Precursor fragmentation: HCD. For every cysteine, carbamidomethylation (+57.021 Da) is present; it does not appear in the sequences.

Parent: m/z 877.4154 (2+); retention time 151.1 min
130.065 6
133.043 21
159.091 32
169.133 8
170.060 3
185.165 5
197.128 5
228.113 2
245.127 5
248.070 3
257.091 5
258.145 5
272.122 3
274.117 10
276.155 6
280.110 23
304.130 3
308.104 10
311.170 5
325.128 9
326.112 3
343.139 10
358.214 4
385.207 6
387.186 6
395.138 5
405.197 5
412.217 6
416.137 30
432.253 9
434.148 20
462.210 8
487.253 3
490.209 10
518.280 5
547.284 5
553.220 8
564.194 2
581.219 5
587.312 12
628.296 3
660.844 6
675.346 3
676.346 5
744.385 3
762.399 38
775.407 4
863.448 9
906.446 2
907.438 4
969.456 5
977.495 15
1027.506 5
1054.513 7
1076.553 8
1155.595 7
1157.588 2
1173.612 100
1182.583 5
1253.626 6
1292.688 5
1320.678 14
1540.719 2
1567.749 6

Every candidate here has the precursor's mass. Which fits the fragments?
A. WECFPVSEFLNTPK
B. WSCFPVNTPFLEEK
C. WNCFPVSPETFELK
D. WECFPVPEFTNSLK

Pick B, WSCFPVNTPFLEEK.

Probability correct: 99%
Peak assignments: immonium C(cam) at 133.043, immonium W at 159.091, internal PV-28 at 169.133, internal PV at 197.128, internal FP at 245.127, internal SC at 248.070, y_2-18 at 258.145, b_2 at 274.117, y_2 at 276.155, internal CF-28 at 280.110, internal CF at 308.104, internal PVN at 311.170, internal PFL at 358.214, y_3-18 at 387.186, internal SCF at 395.138, y_3 at 405.197, internal PVNT at 412.217, b_3-18 at 416.137, b_3 at 434.148, internal PFLE at 487.253, y_4 at 518.280, a_4 at 553.220, b_4 at 581.219, y_10^2 at 587.312, y_11^2 at 660.844, y_6-18 at 744.385, y_6 at 762.399, y_7 at 863.448, y_8 at 977.495, y_9 at 1076.553, y_10-18 at 1155.595, y_10 at 1173.612, y_11 at 1320.678, y_13 at 1567.749